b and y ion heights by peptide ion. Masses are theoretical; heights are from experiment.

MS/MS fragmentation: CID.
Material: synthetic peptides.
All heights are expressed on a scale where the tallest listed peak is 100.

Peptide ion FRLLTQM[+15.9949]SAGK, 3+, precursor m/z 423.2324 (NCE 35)
637.297 ... 2 "y6"
631.393 ... 1 "b5"
530.345 ... 2 "b4"
509.239 ... 6 "y5"
453.747 ... 2 "b7^2+"
417.261 ... 100 "b3"
380.229 ... 4 "b6^2+"
369.676 ... 3 "y7^2+"
362.203 ... 4 "y4"
319.152 ... 2 "y6^2+"
316.200 ... 3 "b5^2+"

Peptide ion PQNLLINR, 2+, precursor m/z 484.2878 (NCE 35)
870.516 ... 11 "y7"
793.457 ... 1 "b7"
742.457 ... 100 "y6"
679.414 ... 5 "b6"
628.414 ... 21 "y5"
566.330 ... 8 "b5"
515.330 ... 36 "y4"
453.246 ... 16 "b4"
435.761 ... 6 "y7^2+"
402.246 ... 28 "y3"
340.162 ... 14 "b3"
289.162 ... 13 "y2"
226.119 ... 34 "b2"
175.119 ... 3 "y1"

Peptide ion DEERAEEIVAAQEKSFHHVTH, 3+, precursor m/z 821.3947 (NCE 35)
1470.671 ... 7 "b13"
1391.682 ... 1 "y12"
1341.628 ... 6 "b12"
1320.644 ... 2 "y11"
1249.607 ... 2 "y10"
1213.570 ... 11 "b11"
1154.054 ... 39 "b20^2+"
1142.532 ... 11 "b10"
1121.549 ... 5 "y9"
1103.530 ... 100 "b19^2+"
1071.495 ... 17 "b9"
1053.996 ... 12 "b18^2+"
1045.032 ... 3 "y18^2+"
992.506 ... 8 "y8"
985.466 ... 39 "b17^2+"
972.427 ... 19 "b8"
966.982 ... 3 "y17^2+"
931.463 ... 3 "y16^2+"
916.937 ... 5 "b16^2+"
866.942 ... 3 "y15^2+"
864.411 ... 17 "y7"
859.343 ... 10 "b7"
843.402 ... 5 "b15^2+"
802.421 ... 8 "y14^2+"
799.886 ... 6 "b14^2+"
777.379 ... 18 "y6"
745.879 ... 4 "y13^2+"
735.839 ... 26 "b13^2+"
730.300 ... 8 "b6"
696.344 ... 7 "y12^2+"
660.826 ... 3 "y11^2+"
630.311 ... 7 "y5"
625.307 ... 1 "y10^2+"
607.288 ... 2 "b11^2+"
601.258 ... 1 "b5"
571.770 ... 4 "b10^2+"
561.278 ... 2 "y9^2+"
536.251 ... 3 "b9^2+"
530.221 ... 2 "b4"
496.757 ... 5 "y8^2+"
493.252 ... 8 "y4"
486.717 ... 3 "b8^2+"
432.709 ... 2 "y7^2+"
356.193 ... 5 "y3"
257.124 ... 8 "y2"

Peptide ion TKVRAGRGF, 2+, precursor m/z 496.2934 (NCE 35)
762.437 ... 6 "y7"
663.369 ... 6 "y6"
613.378 ... 8 "b6"
556.357 ... 7 "b5"
507.267 ... 45 "y5"
485.319 ... 15 "b4"
445.770 ... 19 "y8^2+"
436.230 ... 14 "y4"
413.754 ... 95 "b8^2+"
385.243 ... 100 "b7^2+"
381.722 ... 18 "y7^2+"
379.209 ... 3 "y3"
332.188 ... 13 "y6^2+"
329.218 ... 14 "b3"
230.150 ... 18 "b2"
223.108 ... 6 "y2"
166.086 ... 4 "y1"

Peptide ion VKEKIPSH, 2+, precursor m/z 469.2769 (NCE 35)
782.477 ... 15 "b7"
710.383 ... 100 "y6"
695.445 ... 2 "b6"
598.392 ... 34 "b5"
581.341 ... 31 "y5"
485.308 ... 14 "b4"
453.246 ... 33 "y4"
419.743 ... 60 "y7^2+"
391.742 ... 3 "b7^2+"
357.213 ... 13 "b3"
355.695 ... 2 "y6^2+"
340.162 ... 60 "y3"
243.109 ... 5 "y2"
228.171 ... 22 "b2"
227.126 ... 2 "y4^2+"
156.077 ... 37 "y1"